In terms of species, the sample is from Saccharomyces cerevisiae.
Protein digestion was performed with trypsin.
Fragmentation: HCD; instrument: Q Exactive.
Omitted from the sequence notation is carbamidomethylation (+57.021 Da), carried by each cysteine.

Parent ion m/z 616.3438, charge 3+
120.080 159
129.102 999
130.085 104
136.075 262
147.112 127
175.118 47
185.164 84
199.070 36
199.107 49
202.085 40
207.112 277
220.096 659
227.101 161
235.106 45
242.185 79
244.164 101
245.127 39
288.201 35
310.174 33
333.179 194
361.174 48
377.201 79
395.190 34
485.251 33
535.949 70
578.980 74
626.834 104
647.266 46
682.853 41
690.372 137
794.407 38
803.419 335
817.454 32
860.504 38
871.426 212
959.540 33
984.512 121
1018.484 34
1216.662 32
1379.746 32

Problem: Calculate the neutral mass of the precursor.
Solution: 1846.010 Da. Working: subtract the proton mass 1.00728 from the m/z, then multiply by 3.

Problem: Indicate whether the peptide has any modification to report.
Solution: No, there is none to report.

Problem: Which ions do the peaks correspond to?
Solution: 129.102: y1-H2O | 130.085: y1-NH3 | 136.075: imm Y | 147.112: y1 | 242.185: b2 | 377.201: y3 | 485.251: b8-H2O^2 | 535.949: y13^3 | 647.266: int. PEYQE | 690.372: y11^2 | 794.407: y13-H2O^2 | 803.419: y13^2 | 860.504: y7 | 1216.662: y10 | 1379.746: y11

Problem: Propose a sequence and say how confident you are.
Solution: LKPEYQEVIKEITEK
Confidence: secure, 99%